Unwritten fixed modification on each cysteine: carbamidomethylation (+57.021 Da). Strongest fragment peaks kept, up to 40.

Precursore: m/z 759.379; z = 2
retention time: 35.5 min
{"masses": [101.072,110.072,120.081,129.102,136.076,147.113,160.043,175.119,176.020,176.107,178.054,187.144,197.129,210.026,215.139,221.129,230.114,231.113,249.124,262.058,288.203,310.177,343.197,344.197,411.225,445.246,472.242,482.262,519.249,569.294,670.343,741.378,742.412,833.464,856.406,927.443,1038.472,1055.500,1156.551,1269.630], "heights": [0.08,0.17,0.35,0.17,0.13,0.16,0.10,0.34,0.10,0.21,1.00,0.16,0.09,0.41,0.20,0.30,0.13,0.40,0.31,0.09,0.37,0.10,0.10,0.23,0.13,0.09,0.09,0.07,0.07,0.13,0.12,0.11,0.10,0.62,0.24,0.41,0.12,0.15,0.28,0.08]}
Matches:
* FTLTQAN[+0.9840]ATSATYK - firm
Formula: C67H104N16O24; Explained intensity: 58%; Observed mass: 1516.743 Da
Peak assignments: y9 = 927.443, b2-H2O = 231.113, imm(F) = 120.081, b2 = 249.124, a2 = 221.129, y11 = 1156.551, y8 = 856.406, b3-H2O = 344.197, int. TL = 215.139, y1-H2O = 129.102, y1 = 147.113, int. TL-CO = 187.144, y10 = 1055.500, imm(Y) = 136.076, int. TQ = 230.114, y5 = 569.294, y3 = 411.225, y10-NH3 = 1038.472, y6 = 670.343, y7 = 741.378, int. LTQ = 343.197, y2 = 310.177, b4-H2O = 445.246, int. TL-H2O = 197.129, imm(Q) = 101.072, y12 = 1269.630, y4 = 482.262, y10-H2O 2+ = 519.249

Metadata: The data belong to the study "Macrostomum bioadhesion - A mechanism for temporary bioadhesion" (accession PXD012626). Sample species: Macrostomum lignano. Sample details: strain: DV1; material: tail tissue; extract: deglycosylated. The peptides come from proteins digested with trypsin. Spectra were acquired by HCD fragmentation; the instrument was Q Exactive.